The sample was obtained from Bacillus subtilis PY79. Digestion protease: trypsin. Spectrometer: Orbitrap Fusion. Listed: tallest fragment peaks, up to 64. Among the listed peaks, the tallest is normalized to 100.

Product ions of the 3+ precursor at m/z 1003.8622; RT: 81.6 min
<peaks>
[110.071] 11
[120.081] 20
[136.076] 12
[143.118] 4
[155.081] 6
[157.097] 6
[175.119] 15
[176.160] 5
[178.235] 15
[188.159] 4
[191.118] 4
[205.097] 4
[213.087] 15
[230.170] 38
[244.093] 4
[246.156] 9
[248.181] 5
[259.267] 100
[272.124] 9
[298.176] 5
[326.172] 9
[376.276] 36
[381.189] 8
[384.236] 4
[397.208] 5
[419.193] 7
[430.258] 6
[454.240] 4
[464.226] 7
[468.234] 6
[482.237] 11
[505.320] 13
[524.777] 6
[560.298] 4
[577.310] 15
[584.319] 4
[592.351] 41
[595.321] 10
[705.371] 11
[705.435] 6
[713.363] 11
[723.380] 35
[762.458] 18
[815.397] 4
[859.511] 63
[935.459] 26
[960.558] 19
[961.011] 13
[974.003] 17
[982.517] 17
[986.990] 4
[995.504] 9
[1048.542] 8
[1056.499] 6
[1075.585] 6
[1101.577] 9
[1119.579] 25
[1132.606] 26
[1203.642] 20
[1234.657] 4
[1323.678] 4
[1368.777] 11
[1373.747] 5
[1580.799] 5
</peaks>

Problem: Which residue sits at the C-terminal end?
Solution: Lysine, i.e. K.

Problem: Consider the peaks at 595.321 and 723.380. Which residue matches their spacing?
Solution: The two peaks differ by 128.059; this matches glutamine (Q), residue mass 128.059.

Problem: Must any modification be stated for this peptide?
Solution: Reportable modification: yes; a TMT 6/10/11-plex tag on K28.

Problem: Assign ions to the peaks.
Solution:
376.28 y_1 +K(tmt)
505.32 y_2 +E
592.35 y_3 +S
705.44 y_4 +I
762.46 y_5 +G
859.51 y_6 +P
430.26 y_6++
960.56 y_7 +T
1075.59 y_8 +D
1132.61 y_9 +G
1203.64 y_10 +A
1373.75 y_12 +GI
381.19 b_4
482.24 b_5 +T
595.32 b_6 +I
723.38 b_7 +Q
935.46 b_9 +PD
468.23 b_9++
1048.54 b_10 +I
524.78 b_10++
1119.58 b_11 +A
560.30 b_11++
1323.68 b_13 +FG
155.08 b_2-H2O
464.23 b_5-H2O
577.31 b_6-H2O
705.37 b_7-H2O
1101.58 b_11-H2O
454.24 a_5
157.10 GV internal
205.10 FG internal
213.09 PD internal
244.09 AGD internal
272.12 GVD internal
326.17 PDI internal
397.21 PDIA internal
419.19 FGVD internal
110.07 imm. H
120.08 imm. F
230.17 intact tag

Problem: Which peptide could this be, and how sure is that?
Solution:
  TAAHTIQPDIAFGVDVGIAGDTPGISEK(tmt) 99%

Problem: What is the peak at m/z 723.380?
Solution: It is b_7 at m/z 723.380: the first 7 residues (TAAHTIQ), charge 1+.